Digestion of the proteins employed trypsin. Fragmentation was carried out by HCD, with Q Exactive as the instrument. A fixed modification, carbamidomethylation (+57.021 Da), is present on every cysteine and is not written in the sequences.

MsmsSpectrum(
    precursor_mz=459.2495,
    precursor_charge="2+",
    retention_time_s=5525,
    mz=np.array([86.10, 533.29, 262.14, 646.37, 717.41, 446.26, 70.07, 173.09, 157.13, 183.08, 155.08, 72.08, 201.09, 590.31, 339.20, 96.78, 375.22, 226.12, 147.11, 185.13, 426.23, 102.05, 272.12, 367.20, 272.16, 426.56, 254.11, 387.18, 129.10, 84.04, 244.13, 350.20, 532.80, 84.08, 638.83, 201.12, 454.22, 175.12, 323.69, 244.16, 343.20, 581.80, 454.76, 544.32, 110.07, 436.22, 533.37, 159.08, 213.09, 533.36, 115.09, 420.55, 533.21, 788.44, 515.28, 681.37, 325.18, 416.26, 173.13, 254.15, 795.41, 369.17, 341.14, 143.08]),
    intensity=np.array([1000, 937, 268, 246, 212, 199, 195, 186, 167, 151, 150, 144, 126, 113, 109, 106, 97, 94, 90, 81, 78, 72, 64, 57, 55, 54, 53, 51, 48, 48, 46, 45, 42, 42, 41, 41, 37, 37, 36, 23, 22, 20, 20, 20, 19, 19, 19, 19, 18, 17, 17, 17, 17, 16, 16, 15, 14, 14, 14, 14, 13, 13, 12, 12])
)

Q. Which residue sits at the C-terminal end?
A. Lysine [K].

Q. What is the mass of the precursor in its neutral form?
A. The expression (m/z − 1.00728) × 2 evaluates to 916.484 Da.

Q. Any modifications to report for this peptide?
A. No modifications to list.

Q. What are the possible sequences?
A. EAALSAIDK (0.99)

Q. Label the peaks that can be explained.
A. {"Imm-L/I": 86.10, "y5+": 533.29, "y2+": 262.14, "y6+": 646.37, "y7+": 717.41, "y4+": 446.26, "a2+": 173.09, "internal-AL-CO": 157.13, "b2-H2O+": 183.08, "b2+": 201.09, "y3+": 375.22, "y1+": 147.11, "internal-AL": 185.13, "a1+": 102.05, "b3+": 272.12, "b4-H2O+": 367.20, "internal-ALS": 272.16, "b3-H2O+": 254.11, "internal-SAID": 387.18, "y1-H2O+": 129.10, "Imm-E-H2O": 84.04, "a3+": 244.13, "y7-H2O++": 350.20, "Imm-K-NH3": 84.08, "internal-LS": 201.12, "b5-H2O+": 454.22, "y6++": 323.69, "internal-AALS": 343.20, "internal-SA": 159.08, "internal-AA-CO": 115.09, "y5-H2O+": 515.28, "internal-LS-CO": 173.13, "internal-ALS-H2O": 254.15, "internal-AA": 143.08}

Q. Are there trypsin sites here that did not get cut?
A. The peptide contains none.